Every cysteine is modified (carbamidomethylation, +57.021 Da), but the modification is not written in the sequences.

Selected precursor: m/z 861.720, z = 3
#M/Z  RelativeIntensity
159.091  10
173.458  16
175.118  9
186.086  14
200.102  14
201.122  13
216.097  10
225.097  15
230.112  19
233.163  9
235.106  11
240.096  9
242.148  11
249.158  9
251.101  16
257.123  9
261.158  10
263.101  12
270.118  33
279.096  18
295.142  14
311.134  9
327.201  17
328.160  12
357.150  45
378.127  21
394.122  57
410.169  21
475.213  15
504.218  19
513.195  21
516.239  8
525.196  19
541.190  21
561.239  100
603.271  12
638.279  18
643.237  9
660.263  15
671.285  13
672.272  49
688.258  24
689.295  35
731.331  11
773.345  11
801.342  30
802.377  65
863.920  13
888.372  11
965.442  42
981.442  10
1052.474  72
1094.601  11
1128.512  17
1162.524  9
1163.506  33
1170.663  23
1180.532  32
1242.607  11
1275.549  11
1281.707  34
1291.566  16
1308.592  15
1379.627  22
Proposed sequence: YDDFFLSSTQAQQSYLQGFSHN - 99%
Elemental formula: C116H159N29O39 | Matched intensity: 80% | Bonds covered: 17 of 21 | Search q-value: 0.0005 | Termini: one end was not made by the enzyme | Residues the ladder does not order: Y1-D2, S8-Q10, H21-N22
Fragment ions: {"270.118": "y2", "357.150": "y3", "504.218": "y4", "561.239": "y5", "689.295": "y6", "802.377": "y7", "965.442": "y8", "1052.474": "y9", "1180.532": "y10", "1308.592": "y11", "1379.627": "y12", "279.096": "b2", "394.122": "b3", "541.190": "b4", "688.258": "b5", "801.342": "b6", "888.372": "b7", "1275.549": "b11", "671.285": "y6-H2O", "672.272": "y6-NH3", "1162.524": "y10-H2O", "1163.506": "y10-NH3", "1291.566": "y11-NH3", "251.101": "a2", "513.195": "a4", "660.263": "a5", "773.345": "a6", "186.086": "internal-QG", "200.102": "internal-QA", "201.122": "internal-LS", "216.097": "internal-QS", "225.097": "internal-SH", "230.112": "internal-TQ", "233.163": "internal-FL-CO", "235.106": "internal-FS", "242.148": "internal-LQ", "257.123": "internal-QQ", "261.158": "internal-FL", "263.101": "internal-DF", "295.142": "internal-FF", "328.160": "internal-QAQ", "378.127": "internal-DDF", "410.169": "internal-DFF", "525.196": "internal-DDFF"}

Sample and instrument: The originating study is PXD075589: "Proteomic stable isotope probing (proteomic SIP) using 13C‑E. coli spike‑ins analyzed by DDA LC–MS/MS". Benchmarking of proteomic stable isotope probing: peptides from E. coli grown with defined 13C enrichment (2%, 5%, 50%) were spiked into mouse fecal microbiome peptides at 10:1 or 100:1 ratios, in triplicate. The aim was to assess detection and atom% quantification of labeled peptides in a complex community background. The proteins had been digested by trypsin. Instrument: Orbitrap Fusion (fragmentation by HCD).